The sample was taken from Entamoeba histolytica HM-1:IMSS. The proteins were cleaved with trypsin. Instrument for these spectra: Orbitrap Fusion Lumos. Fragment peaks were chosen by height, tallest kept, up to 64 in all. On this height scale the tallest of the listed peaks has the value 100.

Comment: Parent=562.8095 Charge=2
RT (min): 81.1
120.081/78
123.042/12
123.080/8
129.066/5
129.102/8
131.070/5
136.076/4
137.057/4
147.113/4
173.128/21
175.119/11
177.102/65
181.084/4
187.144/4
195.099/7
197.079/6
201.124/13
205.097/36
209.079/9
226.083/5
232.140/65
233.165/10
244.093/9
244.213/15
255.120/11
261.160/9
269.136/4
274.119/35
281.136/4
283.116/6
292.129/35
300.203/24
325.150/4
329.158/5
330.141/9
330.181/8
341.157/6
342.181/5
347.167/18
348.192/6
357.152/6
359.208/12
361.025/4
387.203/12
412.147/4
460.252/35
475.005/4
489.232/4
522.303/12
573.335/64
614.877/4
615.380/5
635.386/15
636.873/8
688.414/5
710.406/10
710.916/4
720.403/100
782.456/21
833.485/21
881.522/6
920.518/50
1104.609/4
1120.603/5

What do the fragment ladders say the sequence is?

A neutral mass of 1123.604 Da follows from the precursor at m/z 562.8095 with charge 2+.

y ladder, read from the C-terminal end, beginning with water plus a proton (19.018):
y1 175.119: +156.101 = R
y2 232.140: +57.021 = G
y3 347.167: +115.027 = D
y4 460.252: +113.085 = L/I
y5 573.335: +113.083 = L/I
y6 720.403: +147.068 = F
y7 833.485: +113.082 = L/I
y8 920.518: +87.033 = S
Difference between MH+ and the last y ion: 204.09 = possibly F + G (order not shown)

b-ion series, N-terminus onward, starting at 1.007 (a proton):
b2 205.097: +204.090 = possibly F + G (order not shown)
b3 292.129: +87.032 = S

So far the sequence reads <204.090>SLFLLDGR, with masses in place of the unread parts. Each L may be isoleucine.

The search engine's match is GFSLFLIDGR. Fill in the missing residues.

204.090 Da is GF, whose residues add up to 204.090.
The peptide's calculated mass is 1123.603 Da.

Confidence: 0.99
Identified fragments: 720.40 y(6) | 120.08 immonium F | 177.10 a(2) | 232.14 y(2) | 573.34 y(5) | 920.52 y(8) | 205.10 b(2) | 292.13 b(3) | 460.25 y(4) | 274.12 b(3)-18 | 173.13 int(SL-28) | 833.49 y(7) | 347.17 y(3) | 201.12 int(SL) | 387.20 b(4)-18 | 175.12 y(1) | 233.17 int(LF-28) | 261.16 int(LF) | 330.14 y(3)-17 | 330.18 int(FSL-18) | 348.19 int(FSL) | 329.16 y(3)-18